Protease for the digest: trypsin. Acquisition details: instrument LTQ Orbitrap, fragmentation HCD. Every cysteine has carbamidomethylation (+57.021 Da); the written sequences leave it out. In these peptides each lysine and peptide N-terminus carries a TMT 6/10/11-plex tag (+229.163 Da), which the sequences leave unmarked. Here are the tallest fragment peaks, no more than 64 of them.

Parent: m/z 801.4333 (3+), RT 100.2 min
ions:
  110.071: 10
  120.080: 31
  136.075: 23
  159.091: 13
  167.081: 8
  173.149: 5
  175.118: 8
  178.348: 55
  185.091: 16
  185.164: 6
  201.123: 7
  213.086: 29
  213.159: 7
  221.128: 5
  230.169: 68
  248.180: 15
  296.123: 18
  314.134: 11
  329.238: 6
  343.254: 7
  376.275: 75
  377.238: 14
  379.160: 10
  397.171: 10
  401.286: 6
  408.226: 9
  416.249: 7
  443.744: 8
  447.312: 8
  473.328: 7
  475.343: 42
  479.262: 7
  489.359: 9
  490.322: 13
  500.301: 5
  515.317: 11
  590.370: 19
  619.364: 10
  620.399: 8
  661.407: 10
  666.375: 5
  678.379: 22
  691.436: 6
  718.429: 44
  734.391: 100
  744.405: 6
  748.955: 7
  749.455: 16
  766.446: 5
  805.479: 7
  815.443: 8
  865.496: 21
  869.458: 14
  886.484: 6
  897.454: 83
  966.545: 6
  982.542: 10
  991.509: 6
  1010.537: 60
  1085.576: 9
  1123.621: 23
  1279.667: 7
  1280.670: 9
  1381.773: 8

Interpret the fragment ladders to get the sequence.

The neutral mass of the precursor (m/z 801.4333, 3+) is 2401.278 Da.

y series (read from the C-terminus; start 19.018, water plus a proton):
y1 376.275: +357.257 = K(+229.16)
y2 475.343: +99.068 = V
y3 590.370: +115.027 = D
y4 661.407: +71.037 = A
y5 718.429: +57.022 = G
y6 865.496: +147.067 = F
y7 966.545: +101.049 = T
y ion 1279.667: +313.122 = an unread stretch
The gap from the last y ion to the whole peptide (MH+) is 1122.62, which corresponds to an unread stretch

b series, read from the N-terminus, beginning at a proton (1.007):
b1 377.238: +376.231 = F with the terminal +229.16
b2 490.322: +113.084 = L/I
b3 619.364: +129.042 = E
b4 734.391: +115.027 = D
b5 897.454: +163.063 = Y
b6 1010.537: +113.083 = L/I
b7 1123.621: +113.084 = L/I

So far the sequence reads FLEDYLL[gap 313.122]TFGADVK, with masses in place of the unread parts. Each L may be isoleucine.

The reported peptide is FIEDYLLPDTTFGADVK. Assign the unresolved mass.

PDT weighs 313.127, for the gap of 313.122.
Whole peptide: calculated 2401.282 Da, measured 2401.278.

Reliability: 0.99
Peak assignments: immonium F (120.080) | immonium Y (136.075) | internal PD-CO (185.091) | internal PD (213.086) | whole tag (230.169) | internal PDT-H2O (296.123) | internal PDT (314.134) | y1 (376.275) | b1 (377.238) | y2 (475.343) | b2 (490.322) | y3 (590.370) | b3 (619.364) | y4 (661.407) | y5 (718.429) | b4 (734.391) | y6 (865.496) | a5 (869.458) | b5 (897.454) | y7 (966.545) | a6 (982.542) | b6 (1010.537) | b7 (1123.621) | y10 (1279.667) | y10 isotope (1280.670)